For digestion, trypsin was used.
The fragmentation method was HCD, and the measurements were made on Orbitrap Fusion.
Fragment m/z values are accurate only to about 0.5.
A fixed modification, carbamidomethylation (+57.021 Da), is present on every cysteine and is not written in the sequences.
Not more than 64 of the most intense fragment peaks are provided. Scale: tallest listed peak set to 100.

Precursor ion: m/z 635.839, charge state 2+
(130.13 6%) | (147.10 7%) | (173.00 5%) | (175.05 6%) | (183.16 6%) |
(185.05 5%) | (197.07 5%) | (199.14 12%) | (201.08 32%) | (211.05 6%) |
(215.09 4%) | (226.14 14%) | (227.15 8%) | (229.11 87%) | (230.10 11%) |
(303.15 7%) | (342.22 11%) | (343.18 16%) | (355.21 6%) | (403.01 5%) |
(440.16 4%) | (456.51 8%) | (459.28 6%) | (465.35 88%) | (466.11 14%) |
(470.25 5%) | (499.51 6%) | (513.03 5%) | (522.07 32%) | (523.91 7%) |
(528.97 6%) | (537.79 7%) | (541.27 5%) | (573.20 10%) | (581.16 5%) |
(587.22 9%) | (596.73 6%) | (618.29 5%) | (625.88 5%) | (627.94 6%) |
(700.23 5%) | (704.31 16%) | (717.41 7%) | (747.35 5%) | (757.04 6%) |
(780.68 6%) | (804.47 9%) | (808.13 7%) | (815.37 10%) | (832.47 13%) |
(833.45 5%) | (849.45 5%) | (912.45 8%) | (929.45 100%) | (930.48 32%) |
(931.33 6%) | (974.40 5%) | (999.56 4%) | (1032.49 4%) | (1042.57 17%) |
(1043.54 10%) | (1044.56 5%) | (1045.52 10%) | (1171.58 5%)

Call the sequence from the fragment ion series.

The precursor at m/z 635.839, charge 2+, has a neutral mass of 1269.663 Da.

In the y series, reading runs from the C-terminus and begins at water plus a proton (19.018):
y1 147.10: +128.08 = K/Q
y3 343.18: +196.08 = a gap that fits P + V (order open)
y5 573.20: +230.02 = a gap that fits D + D, or E + T, or M + V (order open)
y6 704.31: +131.11 = M
y7 832.47: +128.16 = K/Q
y8 929.45: +96.98 = P
y9 1042.57: +113.12 = L/I
y10 1171.58: +129.01 = E
End of the y ladder to MH+: 99.09 = V

Take a proton (1.007) as the start and read the b series from the N-terminus:
b2 229.11: +228.10 = a gap that fits D + L/I, or E + V, or M + P, or N + N (order open)
b3 342.22: +113.11 = L/I

Reading, N- to C-terminus: VELP(K/Q)M<gap 230.02><gap 196.08>(K/Q) (unresolved stretches are given as masses). I and L are not distinguished.

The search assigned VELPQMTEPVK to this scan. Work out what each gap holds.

230.02 Da is TE, whose residues add up to 230.090.
196.08 Da is PV, whose residues add up to 196.121.
The whole peptide comes to 1269.664 Da, against 1269.663 measured.

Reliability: 0.98
Marked peaks:
130.13,y1-17
147.10,y1
201.08,a2
211.05,b2-18
229.11,b2
342.22,b3
343.18,y3
456.51,y8-18^2
465.35,y8^2
522.07,y9^2
573.20,y5
704.31,y6
815.37,y7-17
832.47,y7
833.45,y7 M+1
912.45,y8-17
929.45,y8
930.48,y8 M+1
1042.57,y9
1043.54,y9 M+1
1171.58,y10